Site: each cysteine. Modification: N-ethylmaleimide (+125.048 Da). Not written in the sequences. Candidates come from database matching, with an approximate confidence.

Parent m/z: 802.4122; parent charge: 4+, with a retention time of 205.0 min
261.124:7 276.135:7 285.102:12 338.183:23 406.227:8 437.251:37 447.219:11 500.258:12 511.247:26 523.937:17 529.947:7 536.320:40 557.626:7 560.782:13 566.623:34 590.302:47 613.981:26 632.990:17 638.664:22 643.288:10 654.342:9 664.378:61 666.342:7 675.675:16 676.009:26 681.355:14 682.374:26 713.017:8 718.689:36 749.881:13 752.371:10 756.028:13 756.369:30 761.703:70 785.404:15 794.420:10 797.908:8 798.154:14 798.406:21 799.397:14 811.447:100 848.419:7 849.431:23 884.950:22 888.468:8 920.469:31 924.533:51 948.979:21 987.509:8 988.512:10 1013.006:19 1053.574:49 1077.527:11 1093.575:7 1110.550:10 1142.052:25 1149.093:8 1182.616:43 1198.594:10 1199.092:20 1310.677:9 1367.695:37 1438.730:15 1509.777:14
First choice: HM[Oxidation]SSALLHQVLQHAQAAGQEELFQVVYR, probability 99%
Modifications: oxidation on M2
Bond coverage: 21 of 27
From protein: tRNA (32-2'-O)-methyltransferase regulator THADA (THADA, Q9VWB9)
Position in protein: 385-412
Precursor neutral mass: 3205.620 Da
Order not shown by the fragments: H1-M2, S3-L6, L11-Q12, Y27-R28
Interpreted peaks: 276.135: internal FQ, 285.102: b(2), 338.183: y(2), 406.227: y(6)++, 437.251: y(3), 447.219: b(8)++, 500.258: b(13)+++, 511.247: b(9)++, 523.937: b(14)+++, 536.320: y(4), 560.782: b(10)++, 566.623: b(15)+++, 590.302: b(16)+++, 613.981: b(17)+++, 632.990: b(18)+++, 643.288: b(6), 664.378: y(5), 675.675: b(19)+++, 676.009: b(19)+++ isotope, 681.355: b(12)++, 718.689: b(20)+++, 749.881: b(13)++, 756.369: b(7), 761.703: b(21)+++, 785.404: b(14)++, 794.420: y(6)-NH3, 797.908: precursor-H2O++++, 798.154: precursor-NH3++++, 798.406: precursor-NH3++++ isotope, 799.397: b(22)+++, 811.447: y(6), 848.419: b(23)+++, 849.431: b(15)++, 884.950: b(16)++, 920.469: b(17)++, 924.533: y(7), 948.979: b(18)++, 1013.006: b(19)++, 1053.574: y(8), 1077.527: b(20)++, 1093.575: y(19)++, 1142.052: b(21)++, 1149.093: y(20)-NH3++, 1182.616: y(9), 1198.594: b(22)++, 1199.092: b(22)++ isotope, 1310.677: y(10), 1367.695: y(11), 1438.730: y(12), 1509.777: y(13)

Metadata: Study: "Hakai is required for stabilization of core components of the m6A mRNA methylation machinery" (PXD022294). This sample is of Drosophila melanogaster origin. Sample conditions: strain: S2R+; material: cells; genotype: control knockdown (lacZ dsRNA). The enzyme used for digestion was trypsin. Spectra were acquired by HCD fragmentation; the instrument was Q Exactive Plus.